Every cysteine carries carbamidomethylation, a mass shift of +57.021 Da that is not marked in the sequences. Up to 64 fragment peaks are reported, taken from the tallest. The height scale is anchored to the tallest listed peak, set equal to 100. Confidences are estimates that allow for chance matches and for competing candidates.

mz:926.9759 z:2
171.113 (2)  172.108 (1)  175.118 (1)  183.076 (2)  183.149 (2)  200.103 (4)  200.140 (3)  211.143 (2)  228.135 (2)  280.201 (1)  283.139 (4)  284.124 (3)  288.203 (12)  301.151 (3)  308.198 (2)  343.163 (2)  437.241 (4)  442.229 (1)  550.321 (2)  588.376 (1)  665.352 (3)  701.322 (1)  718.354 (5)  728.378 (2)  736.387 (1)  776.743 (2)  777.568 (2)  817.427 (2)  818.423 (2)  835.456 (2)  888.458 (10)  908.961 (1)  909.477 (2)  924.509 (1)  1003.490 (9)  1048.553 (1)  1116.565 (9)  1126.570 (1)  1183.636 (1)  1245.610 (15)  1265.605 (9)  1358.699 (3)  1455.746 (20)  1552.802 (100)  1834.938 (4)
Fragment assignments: y1 +R 175.118; y2 +I 288.203; y5 +WED 718.354; y6 +V 817.427; y7 +A 888.458; y8 +D 1003.490; y9 +L 1116.565; y10 +E 1245.610; y11 +I 1358.699; y12 +P 1455.746; y12^2+ 728.378; y13 +P 1552.802; b2 +QA 200.103; b3 +T 301.151; y5-NH3 701.322; y14-H2O^2+ 818.423; b2-NH3 183.076; b3-H2O 283.139; b3-NH3 284.124; a2 172.108; internal-AV 171.113; internal-PI-CO 183.149; internal-PI 211.143; internal-PPI 308.198; internal-PPIE 437.241; internal-PPIEL 550.321; internal-PPIELD 665.352
Best hit: QATPPIELDAVWEDIR - very high, 99%
Modifications: none
Formula: C83H129N21O27
Explained intensity: 86%
Protein: Pre-mRNA-processing factor 40 homolog A (Prpf40a, Q9R1C7)
Protein positions: 752-767

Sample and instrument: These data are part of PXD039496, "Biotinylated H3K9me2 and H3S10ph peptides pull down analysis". In terms of species, the sample is from Mus musculus. The sample: strain: EGFP-SSC cell line; material: spermatogonial stem cell lysate; time: 48 h differentiation co-culture; extract: biotin-streptavidin peptide pull-down, on-bead digest. The proteins were cleaved with trypsin. Spectra from Orbitrap Fusion Lumos. Fragment m/z values are singly charged equivalents where a charge could be assigned, and as recorded otherwise.